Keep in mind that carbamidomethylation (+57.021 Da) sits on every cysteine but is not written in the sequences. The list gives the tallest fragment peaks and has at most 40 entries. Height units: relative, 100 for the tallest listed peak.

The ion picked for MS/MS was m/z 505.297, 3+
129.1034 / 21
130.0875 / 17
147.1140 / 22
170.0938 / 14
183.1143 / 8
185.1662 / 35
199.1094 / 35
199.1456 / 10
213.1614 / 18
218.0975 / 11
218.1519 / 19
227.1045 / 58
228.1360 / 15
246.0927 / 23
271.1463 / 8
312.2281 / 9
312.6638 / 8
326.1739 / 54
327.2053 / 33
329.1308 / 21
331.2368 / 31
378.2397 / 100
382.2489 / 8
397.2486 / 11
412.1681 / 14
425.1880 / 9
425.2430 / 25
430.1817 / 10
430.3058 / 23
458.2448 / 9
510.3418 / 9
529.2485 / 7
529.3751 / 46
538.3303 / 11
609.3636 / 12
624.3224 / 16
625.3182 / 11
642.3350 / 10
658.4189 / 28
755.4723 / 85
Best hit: VINMTTVPEVVLAK
Confidence: almost certain, 99%
Lower-ranked matches: none
Mods: none; Taxon: Homo sapiens; Measured neutral mass: 1512.869 Da
Fragment ions: 129.10 = y1-18, 130.09 = y1-17, 147.11 = y1, 185.17 = a2, 199.11 = internal PE-28, 199.15 = internal VV, 213.16 = b2, 218.10 = internal NM-28, 218.15 = y2, 227.10 = internal PE, 228.14 = internal IN, 246.09 = internal NM, 312.23 = internal VVL, 326.17 = internal VPE, 327.21 = b3, 331.24 = y3, 378.24 = y7^2+, 425.24 = internal VPEV, 430.31 = y4, 458.24 = b4, 529.38 = y5, 538.33 = internal PEVVL, 609.36 = internal PEVVLA, 642.34 = b6-18, 658.42 = y6, 755.47 = y7

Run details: The sample analysed here came from Homo sapiens. Method used for fragmentation: HCD.